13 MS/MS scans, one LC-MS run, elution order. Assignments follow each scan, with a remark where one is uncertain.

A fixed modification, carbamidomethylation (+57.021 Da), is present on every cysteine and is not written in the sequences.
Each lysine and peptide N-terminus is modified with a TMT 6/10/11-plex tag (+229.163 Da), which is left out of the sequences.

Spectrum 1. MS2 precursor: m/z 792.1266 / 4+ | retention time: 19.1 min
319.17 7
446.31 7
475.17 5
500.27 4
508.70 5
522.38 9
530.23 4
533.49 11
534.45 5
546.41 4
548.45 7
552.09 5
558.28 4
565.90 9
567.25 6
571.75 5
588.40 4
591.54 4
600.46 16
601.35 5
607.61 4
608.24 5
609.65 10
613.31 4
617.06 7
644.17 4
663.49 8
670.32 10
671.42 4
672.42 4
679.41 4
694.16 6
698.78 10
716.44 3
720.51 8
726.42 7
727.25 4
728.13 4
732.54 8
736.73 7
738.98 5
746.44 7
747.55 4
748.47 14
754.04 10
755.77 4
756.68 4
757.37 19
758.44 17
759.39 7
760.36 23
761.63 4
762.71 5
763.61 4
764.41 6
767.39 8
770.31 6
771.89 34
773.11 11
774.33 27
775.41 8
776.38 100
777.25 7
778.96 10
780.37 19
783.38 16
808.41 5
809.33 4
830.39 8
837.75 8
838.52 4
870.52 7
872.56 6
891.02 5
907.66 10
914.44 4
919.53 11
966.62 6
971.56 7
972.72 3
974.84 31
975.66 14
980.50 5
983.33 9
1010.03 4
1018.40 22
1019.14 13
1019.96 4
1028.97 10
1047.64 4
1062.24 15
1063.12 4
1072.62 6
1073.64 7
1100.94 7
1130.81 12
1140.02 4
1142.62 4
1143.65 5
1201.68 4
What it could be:
1) LSQNSM(ox)HSSPASSN(deam)YQQTTISHSPSSR (85%)
2) LSQNSM(ox)HSSPASSNYQQ(deam)TTISHSPSSR (10%)
The site of the modification is ambiguous.
Error: +4.5 ppm
Matched intensity: 26%
Measured neutral mass: 3164.477 Da
Order taken from the database: L1-N4, S5-H7, P10-S13, N14-Y15, P24-R27
Ion assignments under the best match: 446.31 [y4+], 522.38 [b7++], 533.49 [y5+], 534.45 [y5+ 13C], 565.90 [b8++], 609.65 [b9++], 670.32 [y6+], 671.42 [y6+ 13C], 672.42 [b4+], 757.37 [y7+], 780.37 [b13++], 870.52 [y8+], 907.66 [b23+++], 919.53 [b15++], 971.56 [y9+], 972.72 [y9+ 13C], 974.84 [y18++ or b16-H2O++], 1018.40 [y19++], 1062.24 [y20++], 1072.62 [y10+], 1130.81 [y21++ or b8+]

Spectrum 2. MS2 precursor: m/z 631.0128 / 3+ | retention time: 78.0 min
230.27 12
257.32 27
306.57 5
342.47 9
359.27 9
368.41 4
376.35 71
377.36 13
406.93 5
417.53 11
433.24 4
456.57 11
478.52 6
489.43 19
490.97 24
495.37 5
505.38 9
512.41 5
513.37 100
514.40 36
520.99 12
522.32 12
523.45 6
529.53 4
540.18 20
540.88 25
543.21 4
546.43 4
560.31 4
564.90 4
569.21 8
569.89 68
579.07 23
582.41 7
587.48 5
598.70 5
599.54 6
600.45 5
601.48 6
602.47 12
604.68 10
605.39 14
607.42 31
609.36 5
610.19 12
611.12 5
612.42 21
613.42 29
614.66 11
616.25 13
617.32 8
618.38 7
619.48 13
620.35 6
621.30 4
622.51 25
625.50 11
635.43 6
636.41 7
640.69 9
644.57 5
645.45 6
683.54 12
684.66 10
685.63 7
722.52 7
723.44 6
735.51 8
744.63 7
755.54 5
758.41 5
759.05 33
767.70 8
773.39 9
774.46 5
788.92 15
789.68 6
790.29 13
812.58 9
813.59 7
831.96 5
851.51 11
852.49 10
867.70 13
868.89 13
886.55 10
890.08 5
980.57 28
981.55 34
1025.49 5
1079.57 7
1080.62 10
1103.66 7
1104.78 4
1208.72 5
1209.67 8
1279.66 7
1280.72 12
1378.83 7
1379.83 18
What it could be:
1) EYLSEEVQ(deam)AVHK (98%)
Error: +1.3 ppm
Matched intensity: 40%
Measured neutral mass: 1890.017 Da
Order taken from the database: none
Ion assignments: 257.32 [y2++], 342.47 [y4++], 359.27 [b1+], 376.35 [y1+], 377.36 [y1+ 13C], 456.57 [y6++], 490.97 [b6++], 495.37 [y2-H2O+], 513.37 [y2+], 514.40 [y2+ 13C], 520.99 [y7++], 522.32 [b2+], 523.45 [b2+ 13C], 540.18 [b7++], 607.42 [a3+], 612.42 [y3+], 635.43 [b3+], 640.69 [b9++], 683.54 [y4+], 722.52 [b4+], 812.58 [y5+], 851.51 [b5+], 980.57 [b6+], 1079.57 [b7+], 1208.72 [b8+], 1279.66 [b9+], 1378.83 [b10+]

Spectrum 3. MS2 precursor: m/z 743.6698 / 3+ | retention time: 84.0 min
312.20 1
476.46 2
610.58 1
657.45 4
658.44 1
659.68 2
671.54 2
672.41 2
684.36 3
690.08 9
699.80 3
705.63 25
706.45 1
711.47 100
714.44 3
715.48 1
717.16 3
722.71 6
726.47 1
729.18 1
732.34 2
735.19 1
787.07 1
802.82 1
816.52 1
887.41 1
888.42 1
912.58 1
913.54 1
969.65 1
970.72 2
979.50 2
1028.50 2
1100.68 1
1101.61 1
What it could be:
1) QWIGPTGMNQNM(ox)S(ph)FHR (60%)
2) QWIGPTGM(ox)NQNMS(ph)FHR (5%)
The site of the modification is ambiguous.
Measured neutral mass: 2227.988 Da
Ion assignments under the best match: 657.45 [b3+], 658.44 [b3+ 13C], 711.47 [precursor-H3PO4+++], 714.44 [b4+], 715.48 [b4+ 13C], 1100.68 [b8+]

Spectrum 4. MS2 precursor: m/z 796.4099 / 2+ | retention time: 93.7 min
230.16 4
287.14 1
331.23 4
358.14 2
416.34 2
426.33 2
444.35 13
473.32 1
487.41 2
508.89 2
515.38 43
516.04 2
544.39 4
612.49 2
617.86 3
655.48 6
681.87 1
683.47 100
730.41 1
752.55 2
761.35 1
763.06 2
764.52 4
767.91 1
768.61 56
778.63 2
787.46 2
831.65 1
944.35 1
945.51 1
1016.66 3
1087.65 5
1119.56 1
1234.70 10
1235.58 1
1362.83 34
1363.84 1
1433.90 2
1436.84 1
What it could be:
1) MLQTQNAAFQPN (90%)
Error: +1.6 ppm
Matched intensity: 19%
Measured neutral mass: 1590.805 Da
Termini: one end was not made by the enzyme
Order taken from the database: M1-A7, P11-N12
Ion assignments: 230.16 [y2+], 358.14 [y3+], 487.41 [y4-H2O+], 1016.66 [b7+], 1087.65 [b8+], 1234.70 [b9+], 1235.58 [b9+ 13C], 1362.83 [b10+], 1363.84 [b10+ 13C]

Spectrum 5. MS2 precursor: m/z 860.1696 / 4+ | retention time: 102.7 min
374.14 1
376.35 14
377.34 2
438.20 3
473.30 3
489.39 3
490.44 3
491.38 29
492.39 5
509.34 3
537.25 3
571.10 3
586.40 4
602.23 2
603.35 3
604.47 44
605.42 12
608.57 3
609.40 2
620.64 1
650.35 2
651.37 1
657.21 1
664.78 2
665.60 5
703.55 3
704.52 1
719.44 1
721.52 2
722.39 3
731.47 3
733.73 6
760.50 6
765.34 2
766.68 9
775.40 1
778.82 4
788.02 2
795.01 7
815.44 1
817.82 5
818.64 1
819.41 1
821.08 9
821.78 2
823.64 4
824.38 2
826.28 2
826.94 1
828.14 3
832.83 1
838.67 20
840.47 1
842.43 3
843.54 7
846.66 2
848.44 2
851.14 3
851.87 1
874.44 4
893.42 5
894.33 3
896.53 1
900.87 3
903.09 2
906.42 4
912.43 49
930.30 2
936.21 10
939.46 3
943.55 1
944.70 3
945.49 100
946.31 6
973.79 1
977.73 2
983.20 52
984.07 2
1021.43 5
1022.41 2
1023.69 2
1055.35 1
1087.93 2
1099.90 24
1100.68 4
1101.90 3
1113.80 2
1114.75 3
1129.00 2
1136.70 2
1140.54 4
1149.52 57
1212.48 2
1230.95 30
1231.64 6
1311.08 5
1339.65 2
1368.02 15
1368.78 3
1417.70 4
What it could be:
1) DSPQSADCN(deam)QEIATSHNIVYCGGVLDK (70%)
2) DSPQSADCNQEIATSHN(deam)IVYCGGVLDK (10%)
3) DSPQSADCNQ(deam)EIATSHNIVYCGGVLDK (5%)
Measured neutral mass: 3436.649 Da
Ion assignments under the best match: 376.35 [y1+], 377.34 [y1+ 13C], 491.38 [y2+], 492.39 [y2+ 13C], 586.40 [y3-H2O+], 604.47 [y3+], 605.42 [y3+ 13C], 703.55 [y4+], 704.52 [y4+ 13C], 760.50 [y5+], 874.44 [b14++], 912.43 [b7-H2O+], 1099.90 [b18++], 1149.52 [b19++], 1230.95 [b20++], 1368.02 [b23++], 1417.70 [b24++]

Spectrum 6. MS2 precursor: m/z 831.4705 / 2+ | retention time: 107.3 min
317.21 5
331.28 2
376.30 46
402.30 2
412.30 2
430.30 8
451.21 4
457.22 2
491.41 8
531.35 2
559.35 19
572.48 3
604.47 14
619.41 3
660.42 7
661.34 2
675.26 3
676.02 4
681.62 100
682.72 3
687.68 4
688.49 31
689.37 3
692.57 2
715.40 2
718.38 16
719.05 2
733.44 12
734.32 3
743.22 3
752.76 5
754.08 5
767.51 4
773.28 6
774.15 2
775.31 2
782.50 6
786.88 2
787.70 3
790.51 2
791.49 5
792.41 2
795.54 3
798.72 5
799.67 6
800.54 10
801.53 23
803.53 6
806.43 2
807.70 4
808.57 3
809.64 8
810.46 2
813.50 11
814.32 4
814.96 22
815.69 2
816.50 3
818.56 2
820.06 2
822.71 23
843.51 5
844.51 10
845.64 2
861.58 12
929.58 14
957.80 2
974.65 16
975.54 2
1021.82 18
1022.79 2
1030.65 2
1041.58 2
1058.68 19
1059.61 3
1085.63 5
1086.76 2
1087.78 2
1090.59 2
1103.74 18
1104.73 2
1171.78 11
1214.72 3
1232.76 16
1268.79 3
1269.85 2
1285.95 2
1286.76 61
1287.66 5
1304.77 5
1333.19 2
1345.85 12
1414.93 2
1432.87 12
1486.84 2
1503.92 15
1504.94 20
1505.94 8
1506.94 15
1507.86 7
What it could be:
1) SIQ(deam)EIQELDK (99%)
Error: -1.5 ppm
Matched intensity: 50%
Measured neutral mass: 1660.926 Da
Order taken from the database: none
Ion assignments: 317.21 [b1+], 376.30 [y1+], 402.30 [a2+], 430.30 [b2+], 491.41 [y2+], 559.35 [b3+], 604.47 [y3+], 660.42 [a4+], 688.49 [b4+], 689.37 [b4+ 13C], 733.44 [y4+], 734.32 [y4+ 13C], 801.53 [b5+], 822.71 [precursor-H2O++], 843.51 [y5-H2O+], 844.51 [y5-NH3+], 845.64 [y5-NH3+ 13C], 861.58 [y5+], 929.58 [b6+], 974.65 [y6+], 975.54 [y6+ 13C], 1058.68 [b7+], 1059.61 [b7+ 13C], 1085.63 [y7-H2O+], 1103.74 [y7+], 1104.73 [y7+ 13C], 1171.78 [b8+], 1214.72 [y8-H2O+], 1232.76 [y8+], 1268.79 [b9-H2O+], 1286.76 [b9+], 1287.66 [b9+ 13C], 1345.85 [y9+]

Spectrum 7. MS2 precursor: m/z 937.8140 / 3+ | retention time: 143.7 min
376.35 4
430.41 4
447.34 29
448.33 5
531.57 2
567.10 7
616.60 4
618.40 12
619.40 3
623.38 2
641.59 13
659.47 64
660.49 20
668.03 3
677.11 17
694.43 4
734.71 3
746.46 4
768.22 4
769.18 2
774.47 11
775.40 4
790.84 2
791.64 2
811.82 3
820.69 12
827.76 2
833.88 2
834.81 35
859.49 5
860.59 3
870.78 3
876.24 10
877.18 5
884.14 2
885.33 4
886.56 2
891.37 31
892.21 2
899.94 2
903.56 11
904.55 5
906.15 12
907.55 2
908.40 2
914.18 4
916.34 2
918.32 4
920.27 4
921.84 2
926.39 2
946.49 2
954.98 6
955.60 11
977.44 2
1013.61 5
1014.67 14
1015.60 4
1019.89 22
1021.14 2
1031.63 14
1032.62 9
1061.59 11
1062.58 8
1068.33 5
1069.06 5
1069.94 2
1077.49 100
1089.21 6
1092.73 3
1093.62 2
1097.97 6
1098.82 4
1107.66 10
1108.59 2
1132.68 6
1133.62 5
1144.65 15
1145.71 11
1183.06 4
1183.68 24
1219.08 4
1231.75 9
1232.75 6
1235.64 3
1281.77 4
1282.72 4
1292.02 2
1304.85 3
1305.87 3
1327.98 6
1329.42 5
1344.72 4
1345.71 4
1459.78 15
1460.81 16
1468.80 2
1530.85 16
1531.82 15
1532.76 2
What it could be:
1) ICDQISDAVLDAHLQQ(deam)DPDAK (90%)
Error: +1.4 ppm
Matched intensity: 69%
Measured neutral mass: 2810.420 Da
Order taken from the database: I1-D3, P18-D19
Ion assignments: 376.35 [y1+], 447.34 [y2+], 448.33 [y2+ 13C], 618.40 [b3+], 619.40 [b3+ 13C], 641.59 [y9++], 659.47 [y4+], 660.49 [y4+ 13C], 677.11 [y10++], 746.46 [b4+], 774.47 [y5+], 775.40 [y5+ 13C], 834.81 [b13++], 859.49 [b5+], 860.59 [b5+ 13C], 876.24 [y14++], 891.37 [b14++], 903.56 [y6+], 904.55 [y6+ 13C], 946.49 [b6+], 1013.61 [y7-H2O+], 1019.89 [b16++], 1031.63 [y7+], 1032.62 [y7+ 13C], 1061.59 [b7+], 1062.58 [b7+ 13C], 1077.49 [b17++], 1132.68 [b8+], 1144.65 [y8+], 1145.71 [y8+ 13C], 1231.75 [b9+], 1232.75 [b9+ 13C], 1281.77 [y9+], 1282.72 [y9+ 13C], 1344.72 [b10+], 1345.71 [b10+ 13C], 1459.78 [b11+], 1460.81 [b11+ 13C], 1530.85 [b12+], 1531.82 [b12+ 13C]

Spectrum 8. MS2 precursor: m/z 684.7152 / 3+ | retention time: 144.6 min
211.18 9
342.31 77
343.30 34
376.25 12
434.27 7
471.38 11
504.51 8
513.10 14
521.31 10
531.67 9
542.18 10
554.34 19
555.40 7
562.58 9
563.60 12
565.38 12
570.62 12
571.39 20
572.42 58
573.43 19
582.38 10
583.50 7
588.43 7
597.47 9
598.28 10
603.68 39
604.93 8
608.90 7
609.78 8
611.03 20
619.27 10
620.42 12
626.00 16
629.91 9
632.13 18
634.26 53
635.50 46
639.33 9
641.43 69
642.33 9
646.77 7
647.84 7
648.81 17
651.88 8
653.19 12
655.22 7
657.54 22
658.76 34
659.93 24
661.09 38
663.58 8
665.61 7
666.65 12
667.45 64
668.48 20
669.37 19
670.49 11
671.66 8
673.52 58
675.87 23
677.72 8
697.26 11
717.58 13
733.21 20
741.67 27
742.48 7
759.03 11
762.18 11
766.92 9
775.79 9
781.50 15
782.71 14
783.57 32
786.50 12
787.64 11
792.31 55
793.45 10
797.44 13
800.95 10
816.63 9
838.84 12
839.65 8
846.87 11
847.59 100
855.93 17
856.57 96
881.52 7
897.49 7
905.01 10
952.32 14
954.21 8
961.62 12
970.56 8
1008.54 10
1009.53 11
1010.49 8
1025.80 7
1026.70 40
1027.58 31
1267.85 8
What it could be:
1) IQTLPNQNQSQTQPLL (85%)
Error: +1.2 ppm
Matched intensity: 25%
Measured neutral mass: 2051.124 Da
Termini: one end was not made by the enzyme
Order taken from the database: I1-Q2, L4-Q9, P14-L16
Ion assignments: 342.31 [y3+], 471.38 [b2+], 554.34 [y5-NH3+ or b3-H2O+], 571.39 [y5+], 572.42 [b3+], 573.43 [b3+ 13C], 634.26 [b9++], 667.45 [b4-H2O+], 668.48 [b4-H2O+ 13C], 677.72 [b10++], 741.67 [b11++], 786.50 [y7+], 792.31 [b12++], 855.93 [b13++], 897.49 [y8-NH3+]

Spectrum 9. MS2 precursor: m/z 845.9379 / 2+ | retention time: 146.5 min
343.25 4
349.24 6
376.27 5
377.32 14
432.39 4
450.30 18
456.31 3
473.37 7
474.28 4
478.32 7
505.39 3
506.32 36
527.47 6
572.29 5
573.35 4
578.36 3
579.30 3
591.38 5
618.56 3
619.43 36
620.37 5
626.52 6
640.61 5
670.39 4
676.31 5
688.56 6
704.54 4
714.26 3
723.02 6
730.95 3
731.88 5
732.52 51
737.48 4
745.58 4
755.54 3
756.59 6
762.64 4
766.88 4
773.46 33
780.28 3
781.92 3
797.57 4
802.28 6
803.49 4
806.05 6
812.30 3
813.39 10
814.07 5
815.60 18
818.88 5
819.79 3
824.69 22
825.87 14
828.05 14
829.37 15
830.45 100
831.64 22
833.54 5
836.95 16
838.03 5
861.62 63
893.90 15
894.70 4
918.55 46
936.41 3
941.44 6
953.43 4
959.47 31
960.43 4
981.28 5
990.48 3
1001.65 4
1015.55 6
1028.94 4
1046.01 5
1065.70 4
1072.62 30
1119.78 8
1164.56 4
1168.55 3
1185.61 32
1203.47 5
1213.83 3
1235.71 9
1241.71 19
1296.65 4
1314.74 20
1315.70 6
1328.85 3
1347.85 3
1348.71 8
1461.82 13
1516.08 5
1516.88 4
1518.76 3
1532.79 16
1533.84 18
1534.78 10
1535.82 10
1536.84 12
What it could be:
1) FQ(deam)LLEGPPESMGR (99%)
Error: +0.8 ppm
Matched intensity: 60%
Measured neutral mass: 1689.861 Da
Order taken from the database: M11-R13
Ion assignments: 349.24 [a1+], 377.32 [b1+], 450.30 [y4+], 478.32 [a2+], 506.32 [b2+], 579.30 [y5+], 591.38 [a3+], 619.43 [b3+], 620.37 [b3+ 13C], 676.31 [y6+], 704.54 [a4+], 732.52 [b4+], 773.46 [y7+], 813.39 [y8-NH3+], 830.45 [y8+], 831.64 [y8+ 13C], 833.54 [a5+], 836.95 [precursor-H2O++], 861.62 [b5+], 918.55 [b6+], 941.44 [y9-H2O+], 959.47 [y9+], 960.43 [y9+ 13C], 1015.55 [b7+], 1072.62 [y10+], 1185.61 [y11+], 1241.71 [b9+], 1296.65 [y12-H2O+], 1314.74 [y12+], 1315.70 [y12+ 13C], 1328.85 [b10+]

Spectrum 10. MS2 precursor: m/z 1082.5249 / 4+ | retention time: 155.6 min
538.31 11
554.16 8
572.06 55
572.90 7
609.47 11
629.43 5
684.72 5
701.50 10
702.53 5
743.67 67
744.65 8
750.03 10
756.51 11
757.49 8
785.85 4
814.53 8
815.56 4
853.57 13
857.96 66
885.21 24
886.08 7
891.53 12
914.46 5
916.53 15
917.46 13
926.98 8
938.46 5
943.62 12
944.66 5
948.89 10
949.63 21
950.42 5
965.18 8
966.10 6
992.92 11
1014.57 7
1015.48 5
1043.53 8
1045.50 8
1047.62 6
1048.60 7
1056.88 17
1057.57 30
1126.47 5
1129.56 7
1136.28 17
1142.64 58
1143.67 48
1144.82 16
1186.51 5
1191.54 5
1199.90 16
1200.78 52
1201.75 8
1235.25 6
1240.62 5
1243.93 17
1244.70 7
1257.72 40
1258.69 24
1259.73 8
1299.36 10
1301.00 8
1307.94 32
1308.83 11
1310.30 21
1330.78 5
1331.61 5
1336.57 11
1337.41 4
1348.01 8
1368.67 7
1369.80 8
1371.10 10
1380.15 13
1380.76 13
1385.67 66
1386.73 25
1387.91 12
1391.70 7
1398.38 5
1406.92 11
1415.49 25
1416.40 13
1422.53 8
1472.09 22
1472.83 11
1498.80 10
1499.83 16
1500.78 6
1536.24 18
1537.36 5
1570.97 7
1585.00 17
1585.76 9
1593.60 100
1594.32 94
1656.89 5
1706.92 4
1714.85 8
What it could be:
1) EAASLLEAGEERPGEQ(deam)SQGTQSQGSALQDPECFAHLLR (55%)
2) EAASLLEAGEERPGEQSQ(deam)GTQSQGSALQDPECFAHLLR (15%)
The site of the modification is ambiguous.
Measured neutral mass: 4326.070 Da
Ion assignments under the best match: 538.31 [y4+], 572.06 [y9++], 609.47 [y5+], 629.43 [y10++], 701.50 [b5+], 702.53 [b5+ 13C], 743.67 [b12++], 750.03 [y12++], 756.51 [y6+], 814.53 [b6+], 815.56 [b6+ 13C], 885.21 [b15++], 916.53 [y7+], 943.62 [b7+], 944.66 [b7+ 13C], 949.63 [b16++], 965.18 [y17++], 992.92 [b17++], 1014.57 [b8+], 1015.48 [b8+ 13C], 1045.50 [y8+], 1136.28 [b20++], 1142.64 [y9+], 1143.67 [y9+ 13C], 1200.78 [b10+], 1201.75 [b10+ 13C], 1240.62 [y10-NH3+], 1243.93 [b22++], 1257.72 [y10+], 1258.69 [y10+ 13C], 1307.94 [b23++], 1368.67 [y11-NH3+], 1385.67 [y11+], 1386.73 [y11+ 13C], 1415.49 [b26++], 1472.09 [b27++], 1498.80 [y12+], 1499.83 [y27++], 1536.24 [b28++], 1593.60 [b29++], 1656.89 [y14+]

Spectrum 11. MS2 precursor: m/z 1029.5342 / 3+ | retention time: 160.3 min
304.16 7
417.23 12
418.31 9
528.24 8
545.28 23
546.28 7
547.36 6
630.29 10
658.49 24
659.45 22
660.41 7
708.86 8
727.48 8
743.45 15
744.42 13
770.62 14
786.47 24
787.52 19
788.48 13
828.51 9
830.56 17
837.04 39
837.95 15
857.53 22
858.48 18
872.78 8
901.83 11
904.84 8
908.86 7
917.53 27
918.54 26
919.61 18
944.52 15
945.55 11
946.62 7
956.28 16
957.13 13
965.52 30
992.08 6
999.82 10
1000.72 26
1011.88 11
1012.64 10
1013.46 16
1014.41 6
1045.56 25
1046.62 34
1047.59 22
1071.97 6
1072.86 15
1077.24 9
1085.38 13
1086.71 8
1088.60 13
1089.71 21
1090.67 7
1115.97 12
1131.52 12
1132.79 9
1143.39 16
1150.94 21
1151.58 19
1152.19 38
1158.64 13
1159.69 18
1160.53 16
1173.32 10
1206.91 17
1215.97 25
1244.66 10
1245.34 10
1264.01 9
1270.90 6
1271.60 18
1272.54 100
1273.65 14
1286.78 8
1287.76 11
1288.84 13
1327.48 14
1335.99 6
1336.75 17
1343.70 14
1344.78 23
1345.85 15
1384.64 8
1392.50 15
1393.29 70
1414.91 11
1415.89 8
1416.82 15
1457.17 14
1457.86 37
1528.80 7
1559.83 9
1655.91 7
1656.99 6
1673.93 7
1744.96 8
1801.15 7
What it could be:
1) SAGGQLN(deam)SSGPSASQLQQLQMQLQLER (35%)
2) SAGGQLNSSGPSASQ(deam)LQQLQMQLQLER (25%)
3) SAGGQLNSSGPSASQLQQ(deam)LQMQLQLER (10%)
4) SAGGQLNSSGPSASQLQ(deam)QLQMQLQLER (5%)
The site of the modification is ambiguous.
Measured neutral mass: 3085.581 Da
Ion assignments under the best match: 304.16 [y2+], 417.23 [y3+], 528.24 [y4-NH3+], 545.28 [y4+], 546.28 [y4+ 13C], 630.29 [b5+], 658.49 [y5+], 743.45 [b6+], 786.47 [y6+], 828.51 [y13++], 837.04 [b16++], 917.53 [y7+], 999.82 [y17++], 1045.56 [y8+], 1071.97 [y19++], 1089.71 [b10+], 1090.67 [b10+ 13C], 1158.64 [y9+], 1271.60 [b23++], 1286.78 [y10+], 1335.99 [b24++], 1344.78 [b13+], 1345.85 [b13+ 13C], 1392.50 [b25++], 1414.91 [y11+], 1415.89 [y11+ 13C], 1457.17 [b26++], 1559.83 [b15+], 1655.91 [y13+], 1656.99 [y13+ 13C], 1801.15 [b17+]

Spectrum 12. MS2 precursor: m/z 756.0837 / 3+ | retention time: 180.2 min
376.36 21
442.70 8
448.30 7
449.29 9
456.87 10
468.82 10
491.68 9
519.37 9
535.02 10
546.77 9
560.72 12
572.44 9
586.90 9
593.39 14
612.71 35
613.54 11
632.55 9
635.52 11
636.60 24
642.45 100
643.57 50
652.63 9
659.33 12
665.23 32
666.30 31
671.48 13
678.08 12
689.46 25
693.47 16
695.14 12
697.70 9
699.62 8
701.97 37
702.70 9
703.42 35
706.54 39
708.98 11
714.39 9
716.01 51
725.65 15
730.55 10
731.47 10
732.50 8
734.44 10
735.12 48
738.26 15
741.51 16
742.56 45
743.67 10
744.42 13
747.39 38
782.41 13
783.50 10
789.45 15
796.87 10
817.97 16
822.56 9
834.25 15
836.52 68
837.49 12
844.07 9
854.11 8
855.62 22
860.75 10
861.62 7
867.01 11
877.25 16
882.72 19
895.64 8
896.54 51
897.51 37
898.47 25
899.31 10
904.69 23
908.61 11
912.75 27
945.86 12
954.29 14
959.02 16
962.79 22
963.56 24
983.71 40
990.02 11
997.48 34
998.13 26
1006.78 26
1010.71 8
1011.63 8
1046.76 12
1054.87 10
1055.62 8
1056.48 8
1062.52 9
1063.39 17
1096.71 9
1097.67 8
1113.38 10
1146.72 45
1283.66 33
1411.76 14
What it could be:
1) ITQAVLGAHD(-h2o)GGVFGLCALR (85%)
Error: +1.7 ppm
Matched intensity: 35%
Measured neutral mass: 2265.229 Da
Order taken from the database: T2-Q3, A4-V5, D10-V13, C17-A18
Ion assignments: 519.37 [y4+], 572.44 [b3+], 632.55 [y5+], 642.45 [y12++], 671.48 [y6-H2O+], 678.08 [y13++], 689.46 [y6+], 706.54 [y14++], 716.01 [b13++], 742.56 [b5+], 743.67 [b5+ 13C], 789.45 [b14++], 817.97 [b15++], 836.52 [y7+], 837.49 [y7+ 13C], 855.62 [b6+], 895.64 [b7-NH3+], 912.75 [b7+], 962.79 [y19++], 983.71 [b8+], 990.02 [b18++], 1046.76 [b19++], 1146.72 [y11+], 1283.66 [y12+], 1411.76 [y14+]

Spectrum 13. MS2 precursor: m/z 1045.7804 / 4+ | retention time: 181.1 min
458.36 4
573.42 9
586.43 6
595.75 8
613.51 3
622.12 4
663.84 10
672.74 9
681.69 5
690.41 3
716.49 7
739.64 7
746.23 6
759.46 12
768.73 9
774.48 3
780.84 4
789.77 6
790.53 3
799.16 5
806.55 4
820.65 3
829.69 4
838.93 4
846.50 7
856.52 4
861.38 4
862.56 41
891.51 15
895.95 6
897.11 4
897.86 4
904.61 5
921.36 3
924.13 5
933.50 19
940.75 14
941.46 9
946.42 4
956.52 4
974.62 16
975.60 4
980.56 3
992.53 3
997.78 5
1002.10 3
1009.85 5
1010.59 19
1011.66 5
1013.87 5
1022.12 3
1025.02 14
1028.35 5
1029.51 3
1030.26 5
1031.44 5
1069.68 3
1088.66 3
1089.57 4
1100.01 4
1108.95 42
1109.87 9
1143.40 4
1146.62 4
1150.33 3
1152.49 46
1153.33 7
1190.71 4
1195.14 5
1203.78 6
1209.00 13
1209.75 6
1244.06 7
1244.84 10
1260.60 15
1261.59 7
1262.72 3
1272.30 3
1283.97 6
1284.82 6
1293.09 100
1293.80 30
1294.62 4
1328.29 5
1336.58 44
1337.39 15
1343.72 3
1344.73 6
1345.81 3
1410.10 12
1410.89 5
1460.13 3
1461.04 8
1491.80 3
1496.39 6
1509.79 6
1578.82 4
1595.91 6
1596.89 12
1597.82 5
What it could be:
1) EVDWSQN(deam)TATFSPAISPTHPGEGLVLRPLCTADLNR (45%)
2) EVDWSQNTATFSPAISPTHPGEGLVLRPLCTADLN(deam)R (35%)
3) EVDWSQ(deam)NTATFSPAISPTHPGEGLVLRPLCTADLNR (10%)
The site of the modification is ambiguous.
Measured neutral mass: 4179.092 Da
Ion assignments under the best match: 458.36 [b2+], 573.42 [b3+], 759.46 [b4+], 768.73 [y21+++], 846.50 [b5+], 862.56 [y24+++], 891.51 [y25+++], 941.46 [y17++], 974.62 [b6+], 975.60 [b6+ 13C], 1089.57 [b7+], 1108.95 [y20++], 1152.49 [y21++], 1190.71 [b8+], 1209.00 [y22++], 1260.60 [b33+++], 1293.09 [y24++], 1336.58 [y25++], 1344.73 [b10-H2O+], 1410.10 [y26++], 1491.80 [b11-H2O+], 1509.79 [b11+], 1578.82 [b12-H2O+], 1596.89 [b12+], 1597.82 [b12+ 13C]

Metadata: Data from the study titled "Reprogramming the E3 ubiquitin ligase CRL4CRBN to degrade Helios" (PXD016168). Organism(s): Homo sapiens. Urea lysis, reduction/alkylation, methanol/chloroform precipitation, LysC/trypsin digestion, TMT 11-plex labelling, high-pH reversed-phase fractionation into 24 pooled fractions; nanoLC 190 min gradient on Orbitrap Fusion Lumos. Digest: trypsin. The measurements used Orbitrap Fusion Lumos as the mass spectrometer and CID for fragmentation. Fragment m/z values are accurate only to about 0.5.